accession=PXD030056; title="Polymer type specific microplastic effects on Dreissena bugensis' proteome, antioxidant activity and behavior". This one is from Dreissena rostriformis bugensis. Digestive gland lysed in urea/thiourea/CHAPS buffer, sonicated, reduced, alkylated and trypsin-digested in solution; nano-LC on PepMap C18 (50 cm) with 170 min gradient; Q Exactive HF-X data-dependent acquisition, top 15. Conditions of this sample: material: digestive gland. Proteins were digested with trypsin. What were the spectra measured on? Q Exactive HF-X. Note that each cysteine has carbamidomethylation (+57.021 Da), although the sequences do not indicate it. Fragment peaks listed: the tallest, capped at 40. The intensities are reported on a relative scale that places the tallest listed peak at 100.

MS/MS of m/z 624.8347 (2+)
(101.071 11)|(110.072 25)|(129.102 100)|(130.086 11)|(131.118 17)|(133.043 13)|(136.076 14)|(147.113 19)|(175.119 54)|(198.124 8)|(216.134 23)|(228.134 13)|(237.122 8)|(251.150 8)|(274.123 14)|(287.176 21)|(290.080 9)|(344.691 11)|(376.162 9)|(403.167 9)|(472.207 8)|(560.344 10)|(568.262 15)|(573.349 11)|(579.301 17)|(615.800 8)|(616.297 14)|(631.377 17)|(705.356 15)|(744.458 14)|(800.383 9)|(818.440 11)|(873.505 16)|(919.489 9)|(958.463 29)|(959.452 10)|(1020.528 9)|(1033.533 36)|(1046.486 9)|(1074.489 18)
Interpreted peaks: 101.07: imm Q, 129.10: y1-H2O, 130.09: y1-NH3, 133.04: imm C(cam), 147.11: y1, 198.12: b2-H2O, 216.13: b2, 376.16: b3, 403.17: int. CEL, 560.34: y5, 631.38: y6, 744.46: y7, 873.51: y8, 1033.53: y9
Call: SKCELAAQTIK
Est. probability: 0.99
Mods: only the fixed ones; Formula: C52H93N15O18S; Precursor error: +0.4 ppm; Intensity explained: 43%; Cleavages seen: 6 of 10; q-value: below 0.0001; Order not fixed by the main ion series: S1-K2, A7-I10